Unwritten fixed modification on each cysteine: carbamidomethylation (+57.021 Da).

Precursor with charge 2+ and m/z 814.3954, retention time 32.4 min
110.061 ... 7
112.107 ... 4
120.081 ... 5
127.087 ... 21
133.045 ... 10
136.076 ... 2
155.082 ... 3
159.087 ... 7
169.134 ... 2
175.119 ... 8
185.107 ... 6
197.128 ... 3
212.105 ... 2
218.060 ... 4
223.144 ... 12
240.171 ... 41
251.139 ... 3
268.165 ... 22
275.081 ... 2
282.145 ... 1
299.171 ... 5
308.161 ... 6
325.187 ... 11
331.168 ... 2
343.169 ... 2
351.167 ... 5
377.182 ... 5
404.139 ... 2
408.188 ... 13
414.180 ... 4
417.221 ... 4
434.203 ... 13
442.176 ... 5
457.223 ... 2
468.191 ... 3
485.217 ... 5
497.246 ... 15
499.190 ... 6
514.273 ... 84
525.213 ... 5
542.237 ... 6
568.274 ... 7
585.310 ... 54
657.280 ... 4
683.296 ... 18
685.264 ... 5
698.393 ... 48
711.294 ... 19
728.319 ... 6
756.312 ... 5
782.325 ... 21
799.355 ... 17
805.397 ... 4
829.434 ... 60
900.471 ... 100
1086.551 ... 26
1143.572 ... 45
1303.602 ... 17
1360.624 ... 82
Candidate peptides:
1. (+26.02)-QLGCGWAMLAPGNAR (0.75)
Peak assignments: {"y1": 175.119, "y4": 417.221, "y5": 514.273, "y6": 585.310, "y7": 698.393, "y8": 829.434, "y9": 900.471, "y10": 1086.551, "y11": 1143.572, "y12": 1303.602, "y13": 1360.624, "b1": 155.082, "b2": 268.165, "b3": 325.187, "b4": 485.217, "b5": 542.237, "b6": 728.319, "b7": 799.355, "y3-17": 343.169, "y5-17": 497.246, "b2-17": 251.139, "b3-17": 308.161, "b4-17": 468.191, "b5-17": 525.213, "b6-17": 711.294, "b7-17": 782.325, "a1": 127.087, "a2": 240.171, "a4": 457.223, "prec-18^2": 805.397, "internal GC": 218.060, "internal GCG": 275.081, "internal CGW": 404.139}

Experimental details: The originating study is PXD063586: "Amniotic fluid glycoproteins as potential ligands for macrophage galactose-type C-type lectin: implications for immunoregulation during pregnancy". Organism: Homo sapiens. The study tests whether human amniotic fluid glycoproteins bind the macrophage galactose-type C-type lectin (MGL, CLEC10A), a possible immunoregulatory route during pregnancy. Amniotic fluid proteins were isolated by MGL pull-down and by the GalNAc-binding lectins WFL and VVL, and identified by LC-MS/MS. MGL-isolated proteins were also separated by gel into fractions. Recorded for this sample: material: amniotic fluid. Digestion protease: trypsin. MS used: Orbitrap Exploris 480.